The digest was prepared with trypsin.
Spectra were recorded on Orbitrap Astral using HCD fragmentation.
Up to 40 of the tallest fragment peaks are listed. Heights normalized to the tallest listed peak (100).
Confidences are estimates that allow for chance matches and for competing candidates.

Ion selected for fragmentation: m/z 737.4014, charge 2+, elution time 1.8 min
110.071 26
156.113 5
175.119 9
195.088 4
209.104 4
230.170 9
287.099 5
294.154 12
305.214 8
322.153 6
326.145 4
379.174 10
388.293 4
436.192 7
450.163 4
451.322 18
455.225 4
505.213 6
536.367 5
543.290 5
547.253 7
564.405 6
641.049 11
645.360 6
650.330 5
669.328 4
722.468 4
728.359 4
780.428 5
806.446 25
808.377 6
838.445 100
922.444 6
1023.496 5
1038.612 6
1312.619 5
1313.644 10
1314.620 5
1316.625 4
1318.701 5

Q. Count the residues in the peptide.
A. A total of 13 residues.

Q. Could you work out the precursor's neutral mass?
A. Evaluating 2 × (m/z − 1.00728) gives 1472.788 Da.

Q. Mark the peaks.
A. [(110.071, "imm H"), (451.322, "y1"), (294.154, "a3"), (379.174, "b4"), (305.214, "whole tag"), (436.192, "b5"), (322.153, "b3"), (645.360, "y11²⁺"), (564.405, "y2"), (505.213, "b6-H2O"), (1038.612, "y8"), (1023.496, "b12"), (722.468, "y4")]

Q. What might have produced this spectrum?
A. [Acetyl]-AAHGGSAASSALK[TMTpro] 99%